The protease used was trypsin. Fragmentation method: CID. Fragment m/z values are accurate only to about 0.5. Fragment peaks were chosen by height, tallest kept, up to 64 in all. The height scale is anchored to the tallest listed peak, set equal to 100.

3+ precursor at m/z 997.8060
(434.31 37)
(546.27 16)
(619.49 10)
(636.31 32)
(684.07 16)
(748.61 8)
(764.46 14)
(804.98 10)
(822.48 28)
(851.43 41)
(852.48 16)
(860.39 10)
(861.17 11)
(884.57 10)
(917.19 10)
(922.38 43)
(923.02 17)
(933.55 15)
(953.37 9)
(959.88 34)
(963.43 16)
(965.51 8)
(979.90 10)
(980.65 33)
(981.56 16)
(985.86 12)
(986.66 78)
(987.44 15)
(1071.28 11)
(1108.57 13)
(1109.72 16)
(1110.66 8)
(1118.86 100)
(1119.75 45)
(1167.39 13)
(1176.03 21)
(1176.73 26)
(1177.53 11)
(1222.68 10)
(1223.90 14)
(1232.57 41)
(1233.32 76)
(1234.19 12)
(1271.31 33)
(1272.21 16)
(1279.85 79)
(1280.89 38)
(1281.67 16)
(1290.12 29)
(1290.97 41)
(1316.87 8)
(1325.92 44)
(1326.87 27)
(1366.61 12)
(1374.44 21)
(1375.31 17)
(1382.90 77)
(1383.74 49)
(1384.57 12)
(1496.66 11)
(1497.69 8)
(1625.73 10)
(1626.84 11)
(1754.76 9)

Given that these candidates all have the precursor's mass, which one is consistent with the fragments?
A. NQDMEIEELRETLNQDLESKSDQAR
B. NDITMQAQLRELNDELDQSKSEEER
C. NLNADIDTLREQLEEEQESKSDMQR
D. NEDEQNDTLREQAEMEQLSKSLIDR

Candidate C. Matches among the b and y ions: 4 for A, 3 for B, 24 for C and 2 for D.

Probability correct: 0.99
Interpreted peaks:
y3	434.31
y10++ or b11-H2O++	619.49
y5	636.31
y11++ or b12-NH3++	684.07
y12++	748.61
y6	764.46
y20+++	822.48
y7	851.43
y7 M+1	852.48
y23+++	922.38
y15++ or b16-H2O++	933.55
y24+++	959.88
y8-NH3	963.43
y8	980.65
y8 M+1	981.56
b18++	1071.28
y9	1108.57
y18-H2O++ or b10-NH3	1109.72
y18++	1118.86
y19++	1176.03
y20++	1232.57
b22++	1279.85
y21++	1290.12
y22-H2O++	1316.87
y22++	1325.92
y11	1366.61
y23++	1382.90
b14	1625.73
b14 M+1	1626.84
b15	1754.76